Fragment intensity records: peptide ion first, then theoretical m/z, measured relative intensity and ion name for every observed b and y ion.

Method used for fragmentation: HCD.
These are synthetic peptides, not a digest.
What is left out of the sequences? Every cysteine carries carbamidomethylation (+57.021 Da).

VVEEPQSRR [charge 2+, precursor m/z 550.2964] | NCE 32
175.119,70 [y1]
199.144,49 [b2]
322.185,100 [y5++]
328.187,24 [b3]
386.707,84 [y6++]
451.228,39 [y7++]
457.229,26 [b4]
500.762,23 [y8++]
643.363,31 [y5]
901.449,30 [y7]

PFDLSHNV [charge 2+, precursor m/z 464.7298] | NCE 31
118.086,9 [y1]
232.129,33 [y2]
245.128,45 [b2]
349.169,54 [b6++]
360.155,79 [b3]
369.188,100 [y3]
406.190,39 [b7++]
456.220,68 [y4]
473.239,12 [b4]
560.271,21 [b5]
569.304,32 [y5]
684.331,96 [y6]
697.330,20 [b6]
831.400,100 [y7]

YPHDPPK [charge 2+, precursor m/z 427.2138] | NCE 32
147.113,8 [y1]
244.166,29 [y2]
261.123,7 [b2]
297.156,5 [y5++]
341.218,100 [y3]
345.682,6 [y6++]
398.182,3 [b3]
513.209,16 [b4]
593.304,5 [y5]
610.262,3 [b5]
690.357,6 [y6]